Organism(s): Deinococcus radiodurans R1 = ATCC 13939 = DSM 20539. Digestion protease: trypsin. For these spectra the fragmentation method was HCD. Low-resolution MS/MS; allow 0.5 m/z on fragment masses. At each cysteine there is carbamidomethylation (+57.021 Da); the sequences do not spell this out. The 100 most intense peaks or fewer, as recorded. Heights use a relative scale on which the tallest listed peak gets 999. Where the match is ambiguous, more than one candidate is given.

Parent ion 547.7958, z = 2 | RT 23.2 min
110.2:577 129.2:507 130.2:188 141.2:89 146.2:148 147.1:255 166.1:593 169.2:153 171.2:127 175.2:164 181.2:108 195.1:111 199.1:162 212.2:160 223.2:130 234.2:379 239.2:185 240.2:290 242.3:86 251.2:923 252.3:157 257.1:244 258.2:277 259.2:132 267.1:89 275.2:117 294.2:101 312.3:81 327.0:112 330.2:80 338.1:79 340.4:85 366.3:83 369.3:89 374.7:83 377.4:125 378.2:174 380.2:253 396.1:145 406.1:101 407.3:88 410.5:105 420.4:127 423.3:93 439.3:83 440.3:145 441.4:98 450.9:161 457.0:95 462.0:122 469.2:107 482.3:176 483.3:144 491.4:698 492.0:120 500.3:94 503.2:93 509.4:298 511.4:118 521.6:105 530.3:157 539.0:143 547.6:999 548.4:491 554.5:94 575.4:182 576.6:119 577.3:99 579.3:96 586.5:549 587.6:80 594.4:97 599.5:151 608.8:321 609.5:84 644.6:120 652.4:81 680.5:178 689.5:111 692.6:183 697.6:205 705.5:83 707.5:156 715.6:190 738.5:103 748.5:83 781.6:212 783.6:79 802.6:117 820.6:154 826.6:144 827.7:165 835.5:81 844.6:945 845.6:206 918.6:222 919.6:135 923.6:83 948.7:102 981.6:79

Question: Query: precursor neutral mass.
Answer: Mass (neutral) 1093.577 Da, computed as (m/z − 1.00728) × 2.

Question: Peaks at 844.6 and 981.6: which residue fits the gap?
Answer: gap=137.0; residue=histidine (H); residue mass=137.1

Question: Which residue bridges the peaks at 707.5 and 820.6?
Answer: Gap: 113.1 | Match: leucine or isoleucine (L/I) | Residue mass: 113.1

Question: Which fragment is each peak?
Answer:
147.1: y1
275.2: y2
586.5: y5
715.6: y6
844.6: y7
981.6: y8
251.2: b2
380.2: b3
509.4: b4
707.5: b6
820.6: b7
948.7: b8
129.2: y1-H2O
802.6: b7-H2O
223.2: a2
491.4: y8^2 or b4-H2O
539.0: prec-H2O^2
110.2: immonium H
587.6: y5 13C
845.6: y7 13C

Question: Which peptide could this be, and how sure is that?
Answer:
* IHEEPTLQK: secure

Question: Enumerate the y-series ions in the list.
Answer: y1, y2, y5, y6, y7 and y8.

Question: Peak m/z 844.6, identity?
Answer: The peak at m/z 844.6 is the ion y7, which here means the last 7 residues (EEPTLQK), charge 1+.